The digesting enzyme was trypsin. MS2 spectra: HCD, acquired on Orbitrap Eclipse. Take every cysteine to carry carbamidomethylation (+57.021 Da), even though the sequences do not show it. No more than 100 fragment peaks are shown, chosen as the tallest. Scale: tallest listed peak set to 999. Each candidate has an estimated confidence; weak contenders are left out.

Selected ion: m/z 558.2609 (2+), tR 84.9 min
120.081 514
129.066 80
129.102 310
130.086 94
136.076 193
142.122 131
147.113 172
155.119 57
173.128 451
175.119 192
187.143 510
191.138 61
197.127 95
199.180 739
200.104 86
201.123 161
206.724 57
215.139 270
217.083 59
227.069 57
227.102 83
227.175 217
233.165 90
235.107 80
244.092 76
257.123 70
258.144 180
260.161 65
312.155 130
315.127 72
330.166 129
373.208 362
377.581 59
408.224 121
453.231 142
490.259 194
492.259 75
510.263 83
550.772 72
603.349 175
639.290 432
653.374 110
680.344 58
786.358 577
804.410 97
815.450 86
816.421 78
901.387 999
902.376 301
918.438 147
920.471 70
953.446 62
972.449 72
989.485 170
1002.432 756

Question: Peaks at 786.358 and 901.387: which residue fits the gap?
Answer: Spacing 115.029 -> aspartate (D), residue mass 115.027.

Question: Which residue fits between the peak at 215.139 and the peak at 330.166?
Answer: The two peaks differ by 115.027; this matches aspartate (D), residue mass 115.027.

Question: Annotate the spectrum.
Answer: 175.119 is y1, 453.231 is y3, 639.290 is y5, 786.358 is y6, 901.387 is y7, 1002.432 is y8, 215.139 is b2, 330.166 is b3, 197.127 is b2-H2O, 312.155 is b3-H2O, 187.143 is a2, 217.083 is TD internal, 120.081 is F immonium

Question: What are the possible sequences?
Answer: ITDFGEFMR
Match confidence: 0.99

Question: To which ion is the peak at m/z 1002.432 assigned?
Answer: m/z: 1002.432 | Ion: y8 | Description: the last 8 residues (TDFGEFMR), charge 1+